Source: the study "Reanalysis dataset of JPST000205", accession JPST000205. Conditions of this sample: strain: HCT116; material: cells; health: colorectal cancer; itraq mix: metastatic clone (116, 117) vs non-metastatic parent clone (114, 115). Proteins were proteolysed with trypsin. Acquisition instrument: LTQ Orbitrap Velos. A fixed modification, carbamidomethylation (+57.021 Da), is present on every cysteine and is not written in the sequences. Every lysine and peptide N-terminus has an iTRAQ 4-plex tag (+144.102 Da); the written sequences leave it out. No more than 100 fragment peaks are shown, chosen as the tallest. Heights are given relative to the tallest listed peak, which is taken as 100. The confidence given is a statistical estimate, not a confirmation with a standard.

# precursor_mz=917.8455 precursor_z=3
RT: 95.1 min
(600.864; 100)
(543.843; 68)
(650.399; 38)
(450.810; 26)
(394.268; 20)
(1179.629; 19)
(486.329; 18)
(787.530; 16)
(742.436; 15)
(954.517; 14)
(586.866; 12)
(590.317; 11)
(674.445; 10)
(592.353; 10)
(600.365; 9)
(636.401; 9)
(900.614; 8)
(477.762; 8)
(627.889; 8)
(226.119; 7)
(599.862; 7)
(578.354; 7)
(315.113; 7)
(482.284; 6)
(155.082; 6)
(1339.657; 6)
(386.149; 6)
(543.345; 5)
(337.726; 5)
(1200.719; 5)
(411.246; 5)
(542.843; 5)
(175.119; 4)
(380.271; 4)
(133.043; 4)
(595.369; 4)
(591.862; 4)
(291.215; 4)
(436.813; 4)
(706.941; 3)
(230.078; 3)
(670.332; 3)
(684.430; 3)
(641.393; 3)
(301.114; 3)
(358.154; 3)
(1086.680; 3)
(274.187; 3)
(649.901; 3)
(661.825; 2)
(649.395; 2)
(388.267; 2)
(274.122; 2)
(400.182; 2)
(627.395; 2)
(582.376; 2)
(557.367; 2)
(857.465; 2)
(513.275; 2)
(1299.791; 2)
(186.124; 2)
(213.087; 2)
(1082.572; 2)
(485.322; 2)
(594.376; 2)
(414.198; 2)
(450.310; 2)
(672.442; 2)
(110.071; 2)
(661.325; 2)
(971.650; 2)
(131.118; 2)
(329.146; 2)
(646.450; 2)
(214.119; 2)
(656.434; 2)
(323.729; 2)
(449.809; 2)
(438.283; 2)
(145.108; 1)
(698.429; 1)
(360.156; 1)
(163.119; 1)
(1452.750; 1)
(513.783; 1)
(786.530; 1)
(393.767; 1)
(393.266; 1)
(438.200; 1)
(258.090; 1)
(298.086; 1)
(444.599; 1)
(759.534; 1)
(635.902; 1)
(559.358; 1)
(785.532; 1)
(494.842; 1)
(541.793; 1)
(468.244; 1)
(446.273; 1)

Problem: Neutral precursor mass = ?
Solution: 2750.515 Da, found by subtracting 1.00728 from the m/z and multiplying the difference by 3.

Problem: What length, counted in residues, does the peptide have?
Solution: A total of 23 residues.

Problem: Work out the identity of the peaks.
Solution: 175.12 y1 +R | 274.19 y2 +V | 411.25 y3 +H | 482.28 y4 +A | 595.37 y5 +L | 742.44 y6 +F | 857.47 y7 +D | 954.52 y8 +P | 477.76 y8^2+ | 1082.57 y10 +GA | 541.79 y10^2+ | 1179.63 y11 +P | 590.32 y11^2+ | 1339.66 y12 +C | 670.33 y12^2+ | 1452.75 y13 +I | 674.45 b4 | 337.73 b4^2+ | 787.53 b5 +L | 394.27 b5^2+ | 900.61 b6 +L | 450.81 b6^2+ | 971.65 b7 +A | 486.33 b7^2+ | 1086.68 b8 +D | 543.84 b8^2+ | 1200.72 b9 +N | 600.86 b9^2+ | 1299.79 b10 +V | 650.40 b10^2+ | 706.94 b11^2+ +I | 661.33 y12-H2O^2+ | 661.83 y12-NH3^2+ | 557.37 b3-H2O | 656.43 b4-H2O | 591.86 b9-H2O^2+ | 592.35 b9-NH3^2+ | 641.39 b10-H2O^2+ | 698.43 b11-NH3^2+ | 646.45 a4 | 759.53 a5 | 155.08 PG internal | 186.12 NV-CO internal | 213.09 PD internal | 214.12 NV internal | 226.12 PGA internal | 230.08 DN internal | 258.09 CP internal | 274.12 IC internal | 301.11 ADN internal | 315.11 CPG internal | 329.15 DNV internal | 360.16 PDF internal | 386.15 CPGA internal | 400.18 ADNV internal | 414.20 LADN internal | 438.20 PGAPD internal | 110.07 immonium H | 133.04 immonium C(cam) | 145.11 intact tag

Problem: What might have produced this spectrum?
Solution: {"KGTVLLADNVICPGAPDFLAHVR": "99%"}

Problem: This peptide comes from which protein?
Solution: Catechol O-methyltransferase (COMT, P21964), residues 212 to 234.

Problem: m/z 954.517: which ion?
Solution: The m/z 954.517 peak is y8, meaning the last 8 residues (PDFLAHVR), charge 1+.

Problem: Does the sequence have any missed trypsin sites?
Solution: n = 1; after K1.

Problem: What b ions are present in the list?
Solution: b4, b5, b6, b7, b8, b9, b10 and b11.